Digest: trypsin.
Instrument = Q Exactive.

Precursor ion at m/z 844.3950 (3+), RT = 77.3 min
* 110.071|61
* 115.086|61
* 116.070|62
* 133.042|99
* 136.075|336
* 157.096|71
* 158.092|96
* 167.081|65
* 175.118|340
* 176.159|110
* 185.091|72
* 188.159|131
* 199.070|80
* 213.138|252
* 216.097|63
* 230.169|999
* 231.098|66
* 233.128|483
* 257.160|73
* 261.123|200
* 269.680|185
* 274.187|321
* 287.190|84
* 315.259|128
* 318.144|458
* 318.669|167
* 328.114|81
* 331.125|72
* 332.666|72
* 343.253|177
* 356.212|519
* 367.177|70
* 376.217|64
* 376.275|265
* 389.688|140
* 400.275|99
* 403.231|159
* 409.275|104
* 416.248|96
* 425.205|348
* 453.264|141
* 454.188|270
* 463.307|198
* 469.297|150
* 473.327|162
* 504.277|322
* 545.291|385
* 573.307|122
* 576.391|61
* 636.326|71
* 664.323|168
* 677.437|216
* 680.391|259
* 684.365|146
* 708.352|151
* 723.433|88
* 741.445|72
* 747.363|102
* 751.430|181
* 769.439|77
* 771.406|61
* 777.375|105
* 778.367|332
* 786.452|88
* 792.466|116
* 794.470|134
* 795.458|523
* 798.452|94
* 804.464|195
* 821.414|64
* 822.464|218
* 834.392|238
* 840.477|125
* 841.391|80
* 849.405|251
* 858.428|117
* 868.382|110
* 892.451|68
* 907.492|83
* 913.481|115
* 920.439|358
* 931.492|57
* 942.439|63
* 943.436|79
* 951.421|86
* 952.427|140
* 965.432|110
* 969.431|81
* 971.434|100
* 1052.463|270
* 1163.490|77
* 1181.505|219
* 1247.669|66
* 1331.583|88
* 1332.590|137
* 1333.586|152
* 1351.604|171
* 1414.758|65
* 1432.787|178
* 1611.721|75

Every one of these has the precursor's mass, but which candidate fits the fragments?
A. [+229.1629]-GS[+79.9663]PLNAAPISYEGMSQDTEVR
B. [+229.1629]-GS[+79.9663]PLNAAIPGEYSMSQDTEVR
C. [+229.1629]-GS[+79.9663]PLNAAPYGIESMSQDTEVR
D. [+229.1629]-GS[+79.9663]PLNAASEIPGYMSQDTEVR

Candidate C. Matched b and y fragment ions: 14 for A, 15 for B, 17 for C and 14 for D.

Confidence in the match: firm
Assignments: Y immonium at 136.075 | y1-NH3 at 158.092 | y1 at 175.118 | cleaved tag at 230.169 | y2-NH3 at 257.160 | y2 at 274.187 | b1 at 287.190 | internal PYG at 318.144 | internal SQD at 331.125 | b2-H3PO4 at 356.212 | y3 at 403.231 | b3-H3PO4 at 453.264 | b2 at 454.188 | y4 at 504.277 | a4 at 636.326 | b4 at 664.323 | b5-H3PO4 at 680.391 | y6 at 747.363 | b6-H3PO4 at 751.430 | b5 at 778.367 | a6 at 821.414 | b7-H3PO4 at 822.464 | y7 at 834.392 | b6 at 849.405 | a7 at 892.451 | b7 at 920.439 | y8 at 965.432 | y9 at 1052.463 | y10-H2O at 1163.490 | y10 at 1181.505 | y12 at 1351.604 | y14 at 1611.721